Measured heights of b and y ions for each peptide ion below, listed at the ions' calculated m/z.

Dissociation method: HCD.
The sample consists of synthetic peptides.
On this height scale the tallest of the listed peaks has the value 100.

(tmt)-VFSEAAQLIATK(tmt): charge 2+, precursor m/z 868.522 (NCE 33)
- 1407.804 [24] [y11]
- 1360.767 [4] [b11]
- 1260.736 [24] [y10]
- 1259.720 [14] [b10]
- 1188.683 [35] [b9]
- 1173.704 [10] [y9]
- 1075.599 [48] [b8]
- 1044.661 [26] [y8]
- 973.624 [28] [y7]
- 962.514 [55] [b7]
- 902.587 [26] [y6]
- 834.456 [45] [b6]
- 774.529 [38] [y5]
- 763.419 [51] [b5]
- 692.382 [56] [b4]
- 661.445 [55] [y4]
- 563.339 [23] [b3]
- 548.361 [100] [y3]
- 477.323 [67] [y2]
- 476.307 [44] [b2]
- 376.276 [55] [y1]
- 329.239 [99] [b1]

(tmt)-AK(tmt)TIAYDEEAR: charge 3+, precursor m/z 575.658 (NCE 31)
- 966.453 [3] [y8]
- 853.369 [14] [y7]
- 782.332 [7] [y6]
- 775.927 [16] [b10²⁺]
- 740.408 [100] [b9²⁺]
- 712.883 [5] [y10²⁺]
- 675.887 [32] [b8²⁺]
- 619.268 [3] [y5]
- 611.366 [77] [b7²⁺]
- 553.852 [8] [b6²⁺]
- 504.241 [29] [y4]
- 472.321 [17] [b5²⁺]
- 436.802 [24] [b4²⁺]
- 380.260 [10] [b3²⁺]
- 375.199 [9] [y3]
- 329.736 [5] [b2²⁺]
- 301.207 [4] [b1]
- 246.156 [63] [y2]
- 175.119 [13] [y1]

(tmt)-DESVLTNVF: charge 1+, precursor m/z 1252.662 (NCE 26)
- 1087.583 [100] [b8]
- 988.515 [50] [b7]
- 874.472 [35] [b6]
- 773.424 [49] [b5]
- 660.340 [40] [b4]
- 561.272 [9] [b3]
- 474.240 [6] [b2]
- 345.197 [5] [b1]

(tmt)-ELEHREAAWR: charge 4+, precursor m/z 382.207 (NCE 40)
- 632.315 [16] [y5]
- 601.339 [15] [b3]
- 584.305 [4] [y9²⁺]
- 583.312 [3] [b8²⁺]
- 527.763 [8] [y8²⁺]
- 512.275 [7] [b6²⁺]
- 503.272 [16] [y4]
- 472.297 [28] [b2]
- 463.241 [41] [y7²⁺]
- 447.753 [5] [b5²⁺]
- 432.235 [15] [y3]
- 394.712 [12] [y6²⁺]
- 361.198 [25] [y2]
- 359.213 [100] [b1]
- 309.163 [5] [y7³⁺]
- 298.838 [4] [b5³⁺]
- 175.119 [51] [y1]

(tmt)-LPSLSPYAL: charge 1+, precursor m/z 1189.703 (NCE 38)
- 1058.608 [1] [b8]
- 987.571 [4] [b7]
- 847.456 [4] [y8]
- 727.455 [25] [b5]
- 640.423 [26] [b4]
- 550.287 [3] [y5]
- 527.339 [37] [b3]
- 463.255 [16] [y4]
- 440.307 [8] [b2]
- 366.202 [3] [y3]
- 343.254 [100] [b1]
- 203.139 [2] [y2]